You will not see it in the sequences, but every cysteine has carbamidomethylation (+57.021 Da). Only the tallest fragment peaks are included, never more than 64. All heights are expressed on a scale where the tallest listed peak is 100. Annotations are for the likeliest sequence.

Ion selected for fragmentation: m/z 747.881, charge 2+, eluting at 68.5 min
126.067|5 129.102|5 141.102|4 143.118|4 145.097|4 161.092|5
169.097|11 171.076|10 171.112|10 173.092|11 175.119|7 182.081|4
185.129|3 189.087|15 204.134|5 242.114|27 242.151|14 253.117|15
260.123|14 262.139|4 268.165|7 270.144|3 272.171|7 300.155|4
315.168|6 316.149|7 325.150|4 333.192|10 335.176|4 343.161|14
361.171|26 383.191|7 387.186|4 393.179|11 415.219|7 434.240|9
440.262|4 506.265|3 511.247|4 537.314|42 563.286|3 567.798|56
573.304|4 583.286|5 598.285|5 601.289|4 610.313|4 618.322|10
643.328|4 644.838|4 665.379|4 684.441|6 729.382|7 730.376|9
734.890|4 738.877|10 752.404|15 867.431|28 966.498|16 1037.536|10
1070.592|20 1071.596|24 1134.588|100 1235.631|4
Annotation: 1134.588 [y11] | 567.798 [y11++] | 537.314 [y5] | 867.431 [y8] | 242.114 [b3-H2O] | 361.171 [b4] | 966.498 [y9] | 189.087 [b2] | 752.404 [y7] | 343.161 [b4-H2O] | 260.123 [b3] | 173.092 [int TA] | 169.097 [int PA] | 738.877 [precursor-H2O++] | 1037.536 [y10] | 171.112 [int AV] | 618.322 [y12++] | 171.076 [b2-H2O] | 272.171 [y2] | 175.119 [y1] | 383.191 [int PAVD] | 268.165 [int PAV] | 161.092 [a2] | 598.285 [int PAVDSQ] | 141.102 [int PA-CO] | 644.838 [y13-H2O++] | 1235.631 [y12] | 143.118 [int AV-CO] | 610.313 [b7-H2O] | 511.247 [b6-H2O] | 440.262 [y4] | 145.097 [int TA-CO] | 270.144 [int ATP]
Top hit: STATPAVDSQPPAPR (almost certain, 99%)
Molecular formula: C63H103N19O23
Bond coverage: 11 of 14
Measured neutral mass: 1493.747 Da

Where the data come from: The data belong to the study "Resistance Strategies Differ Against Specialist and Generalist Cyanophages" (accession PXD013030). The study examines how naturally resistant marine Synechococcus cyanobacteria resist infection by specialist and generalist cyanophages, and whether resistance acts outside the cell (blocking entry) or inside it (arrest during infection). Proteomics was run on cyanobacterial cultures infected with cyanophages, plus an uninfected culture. The sample: organism: Synechococcus; treatment: cyanophage infection. Protein digestion was performed with trypsin. Peptides were fragmented with HCD and the spectra were recorded on Q Exactive.